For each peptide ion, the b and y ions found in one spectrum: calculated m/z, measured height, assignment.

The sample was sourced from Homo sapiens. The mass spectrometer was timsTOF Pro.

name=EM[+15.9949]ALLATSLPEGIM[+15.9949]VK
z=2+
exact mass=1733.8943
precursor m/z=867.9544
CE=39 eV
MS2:
277.0853 Th, 650 <b2>; 348.1224 Th, 718 <b3>; 393.2166 Th, 689 <y3>; 461.2065 Th, 854 <b4>; 563.3221 Th, 437 <y5>
574.2905 Th, 476 <b5>; 645.3276 Th, 1000 <b6>; 692.3647 Th, 466 <y6>; 746.3753 Th, 515 <b7>; 789.4175 Th, 883 <y7>
833.4073 Th, 214 <b8>; 902.5016 Th, 534 <y8>; 946.4914 Th, 515 <b9>; 989.5336 Th, 447 <y9>; 1090.5813 Th, 563 <y10>
1161.6184 Th, 243 <y11>; 1274.7024 Th, 379 <y12>; 1342.6923 Th, 417 <b13>; 1458.8236 Th, 107 <y14>

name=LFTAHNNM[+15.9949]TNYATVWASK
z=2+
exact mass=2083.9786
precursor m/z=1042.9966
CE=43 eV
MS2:
234.1448 Th, 275 <y2>; 305.1819 Th, 393 <y3>; 433.2445 Th, 125 <b4>; 491.2613 Th, 1000 <y4>; 570.3035 Th, 449 <b5>
590.3297 Th, 247 <y5>; 684.3464 Th, 219 <b6>; 691.3774 Th, 474 <y6>; 762.4145 Th, 166 <y7>; 798.3893 Th, 45 <b7>
925.4778 Th, 45 <y8>; 945.4247 Th, 211 <b8>; 1039.5208 Th, 109 <y9>; 1046.4724 Th, 85 <b9>; 1140.5684 Th, 130 <y10>
1160.5153 Th, 251 <b10>; 1287.6038 Th, 138 <y11>; 1394.6157 Th, 182 <b12>; 1495.6635 Th, 328 <b13>; 1515.6897 Th, 105 <y13>
1594.7318 Th, 162 <b14>

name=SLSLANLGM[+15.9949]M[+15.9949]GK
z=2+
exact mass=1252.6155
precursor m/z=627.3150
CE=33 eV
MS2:
288.1554 Th, 466 <b3>; 351.1697 Th, 842 <y3>; 472.2766 Th, 571 <b5>; 498.2051 Th, 241 <y4>; 555.2266 Th, 579 <y5>
586.3195 Th, 406 <b6>; 668.3106 Th, 83 <y6>; 699.4036 Th, 308 <b7>; 782.3535 Th, 1000 <y7>; 853.3906 Th, 414 <y8>
903.4604 Th, 83 <b9>; 966.4747 Th, 105 <y9>; 1050.4958 Th, 301 <b10>; 1053.5067 Th, 421 <y10>

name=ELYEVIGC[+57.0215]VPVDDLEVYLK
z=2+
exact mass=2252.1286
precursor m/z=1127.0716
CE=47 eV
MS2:
243.1339 Th, 587 <b2>; 406.1973 Th, 730 <b3>; 423.2602 Th, 556 <y3>; 522.3286 Th, 1000 <y4>; 535.2399 Th, 556 <b4>
634.3083 Th, 952 <b5>; 651.3712 Th, 87 <y5>; 747.3923 Th, 484 <b6>; 764.4553 Th, 397 <y6>; 804.4138 Th, 452 <b7>
879.4822 Th, 111 <y7>; 964.4445 Th, 175 <b8>; 994.5092 Th, 262 <y8>; 1063.5128 Th, 595 <b9>; 1190.6304 Th, 413 <y10>
1289.6987 Th, 87 <y11>; 1449.7294 Th, 206 <y12>; 1506.7509 Th, 79 <y13>; 1619.8350 Th, 333 <y14>

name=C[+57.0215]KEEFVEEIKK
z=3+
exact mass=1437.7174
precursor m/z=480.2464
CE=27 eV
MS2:
275.2078 Th, 286 <y2>; 289.1329 Th, 335 <b2>; 347.6469 Th, 344 <b5^2>; 373.2263 Th, 238 <y6^2>; 388.2918 Th, 238 <y3>
418.1755 Th, 229 <b3>; 517.3344 Th, 322 <y4>; 547.2181 Th, 841 <b4>; 575.8032 Th, 273 <y9^2>; 639.8506 Th, 375 <y10^2>
646.3770 Th, 1000 <y5>; 646.8132 Th, 211 <b10^2>; 694.2865 Th, 701 <b5>; 745.4454 Th, 691 <y6>; 793.3549 Th, 234 <b6>
892.5139 Th, 198 <y7>; 922.3975 Th, 189 <b7>

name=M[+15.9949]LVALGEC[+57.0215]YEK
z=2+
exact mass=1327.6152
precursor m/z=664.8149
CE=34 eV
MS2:
261.1267 Th, 398 <b2>; 276.1554 Th, 172 <y2>; 360.1952 Th, 1000 <b3>; 431.2323 Th, 127 <b4>; 439.2187 Th, 148 <y3>
544.3163 Th, 204 <b5>; 599.2494 Th, 356 <y4>; 728.2920 Th, 246 <y5>; 730.3804 Th, 373 <b7>; 785.3134 Th, 909 <y6>
890.4110 Th, 162 <b8>; 898.3975 Th, 299 <y7>; 969.4346 Th, 257 <y8>; 1068.5031 Th, 486 <y9>; 1181.5870 Th, 229 <y10>

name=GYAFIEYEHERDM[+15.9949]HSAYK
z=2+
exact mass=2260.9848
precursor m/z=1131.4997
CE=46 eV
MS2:
292.1292 Th, 684 <b3>; 381.2133 Th, 855 <y3>; 468.2453 Th, 421 <y4>; 552.2817 Th, 500 <b5>; 605.3042 Th, 895 <y5>
681.3243 Th, 500 <b6>; 752.3396 Th, 316 <y6>; 844.3876 Th, 132 <b7>; 973.4302 Th, 1000 <b8>; 1110.4891 Th, 316 <b9>
1581.6750 Th, 355 <y12>

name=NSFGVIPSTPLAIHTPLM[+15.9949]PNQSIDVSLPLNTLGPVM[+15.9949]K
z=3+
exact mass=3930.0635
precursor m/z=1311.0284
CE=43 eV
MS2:
349.1506 Th, 544 <b3>; 406.1721 Th, 886 <b4>; 505.2405 Th, 1000 <b5>; 547.2908 Th, 583 <y5>; 618.3246 Th, 620 <b6>
1085.6023 Th, 709 <y10>; 1323.6835 Th, 785 <b25^2>; 1499.8138 Th, 152 <y14>; 1612.8978 Th, 304 <y15>

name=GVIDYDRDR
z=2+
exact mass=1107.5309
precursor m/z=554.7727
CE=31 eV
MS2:
270.1812 Th, 295 <b3>; 290.1459 Th, 619 <y2>; 385.2082 Th, 1000 <b4>; 446.2470 Th, 227 <y3>; 548.2715 Th, 290 <b5>
561.2739 Th, 295 <y4>; 724.3373 Th, 131 <y5>; 819.3995 Th, 244 <b7>; 839.3642 Th, 494 <y6>; 934.4265 Th, 392 <b8>
952.4483 Th, 205 <y7>

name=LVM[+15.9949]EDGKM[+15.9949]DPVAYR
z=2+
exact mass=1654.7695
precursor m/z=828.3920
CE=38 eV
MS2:
338.1823 Th, 792 <y2>; 360.1952 Th, 367 <b3>; 409.2194 Th, 467 <y3>; 489.2378 Th, 450 <b4>; 508.2878 Th, 325 <y4>
604.2647 Th, 217 <b5>; 605.3406 Th, 1000 <y5>; 720.3675 Th, 358 <y6>; 789.3811 Th, 733 <b7>; 867.4029 Th, 342 <y7>
995.4979 Th, 425 <y8>; 1051.4435 Th, 667 <b9>; 1052.5193 Th, 458 <y9>; 1296.5889 Th, 233 <y11>; 1318.6018 Th, 83 <b12>